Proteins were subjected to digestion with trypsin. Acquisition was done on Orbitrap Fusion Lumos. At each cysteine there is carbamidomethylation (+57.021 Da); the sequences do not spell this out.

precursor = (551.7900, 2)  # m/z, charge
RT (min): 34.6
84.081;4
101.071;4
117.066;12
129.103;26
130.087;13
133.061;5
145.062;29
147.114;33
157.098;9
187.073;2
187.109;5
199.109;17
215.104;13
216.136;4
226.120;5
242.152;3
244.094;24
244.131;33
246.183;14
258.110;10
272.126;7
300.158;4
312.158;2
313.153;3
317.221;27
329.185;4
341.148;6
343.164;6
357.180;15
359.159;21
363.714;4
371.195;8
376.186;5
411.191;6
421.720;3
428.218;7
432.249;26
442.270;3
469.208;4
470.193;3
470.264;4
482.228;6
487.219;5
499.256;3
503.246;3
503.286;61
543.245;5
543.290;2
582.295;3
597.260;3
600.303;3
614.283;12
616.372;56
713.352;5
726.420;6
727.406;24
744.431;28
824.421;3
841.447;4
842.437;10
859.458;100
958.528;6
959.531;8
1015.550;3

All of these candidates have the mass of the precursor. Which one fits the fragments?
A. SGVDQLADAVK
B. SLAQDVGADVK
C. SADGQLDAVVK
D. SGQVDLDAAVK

A fits best.

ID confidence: secure, 99%
Peaks accounted for:
y1 147.114
y2 246.183
y3 317.221
y4 432.249
y5 503.286
y6 616.372
y7 744.431
y8 859.458
y9 958.528
y10 1015.550
b2 145.062
b3 244.131
b4 359.159
b5 487.219
b6 600.303
y1-H2O 129.103
y1-NH3 130.087
y7-H2O 726.420
y7-NH3 727.406
y7-H2O^2 363.714
y8-H2O 841.447
y8-NH3 842.437
y8-NH3^2 421.720
b3-H2O 226.120
b4-H2O 341.148
b5-H2O 469.208
b5-NH3 470.193
b6-H2O 582.295
a2 117.066
a3 216.136
int. GV 157.098
int. AD 187.073
int. VD-CO 187.109
int. VD 215.104
int. QL 242.152
int. DQ 244.094
int. ADA 258.110
int. GVD 272.126
int. LAD 300.158
int. VDQ 343.164
int. DQL 357.180
int. LADA 371.195
int. DQLA 428.218
immonium K-NH3 84.081
immonium Q 101.071